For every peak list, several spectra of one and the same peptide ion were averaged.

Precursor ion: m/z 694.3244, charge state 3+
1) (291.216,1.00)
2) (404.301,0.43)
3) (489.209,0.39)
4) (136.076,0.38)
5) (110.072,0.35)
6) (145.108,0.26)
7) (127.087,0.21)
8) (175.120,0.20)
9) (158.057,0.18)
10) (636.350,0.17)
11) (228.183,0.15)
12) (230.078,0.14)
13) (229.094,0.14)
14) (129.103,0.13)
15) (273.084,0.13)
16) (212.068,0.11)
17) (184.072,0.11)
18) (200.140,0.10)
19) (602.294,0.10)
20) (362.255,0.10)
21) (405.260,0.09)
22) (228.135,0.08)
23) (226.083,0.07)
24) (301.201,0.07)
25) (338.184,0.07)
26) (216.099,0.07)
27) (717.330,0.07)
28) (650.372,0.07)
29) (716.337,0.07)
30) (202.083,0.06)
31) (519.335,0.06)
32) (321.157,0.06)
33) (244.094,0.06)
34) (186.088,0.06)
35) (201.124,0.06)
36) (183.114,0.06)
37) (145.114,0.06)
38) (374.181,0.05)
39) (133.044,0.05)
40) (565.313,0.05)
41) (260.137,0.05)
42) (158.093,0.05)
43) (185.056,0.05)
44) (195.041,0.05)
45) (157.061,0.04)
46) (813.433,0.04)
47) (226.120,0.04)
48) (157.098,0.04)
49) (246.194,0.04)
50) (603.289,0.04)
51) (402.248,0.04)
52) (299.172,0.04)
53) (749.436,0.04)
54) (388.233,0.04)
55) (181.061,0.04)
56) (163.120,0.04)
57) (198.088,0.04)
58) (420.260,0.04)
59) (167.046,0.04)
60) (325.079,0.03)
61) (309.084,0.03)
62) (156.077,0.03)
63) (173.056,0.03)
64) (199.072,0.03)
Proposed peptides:
1. [iTRAQ4plex]-DNDINNNC[Carbamidomethyl]NNIANIYR - 99%
Modifications: an iTRAQ 4-plex tag on the N-terminus and carbamidomethylation on C8; Explained intensity: 29%; Protein match: Putative histone-lysine N-methyltransferase 1 (SET1, C6KTD2); Residues: 2179-2194
Interpreted peaks:
m/z 133.04: immonium C(cam)
m/z 136.08: immonium Y
m/z 145.11: intact tag
m/z 158.09: y1-NH3
m/z 175.12: y1
m/z 260.14: b1
m/z 299.17: internal-NIA
m/z 321.16: y2-NH3
m/z 338.18: y2
m/z 374.18: b2
m/z 489.21: b3
m/z 565.31: y4
m/z 602.29: b4
m/z 603.29: b4 isotope
m/z 636.35: y5
m/z 716.34: b5
m/z 749.44: y6

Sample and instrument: The sample analysed here came from Plasmodium falciparum. Fragmentation mode: HCD.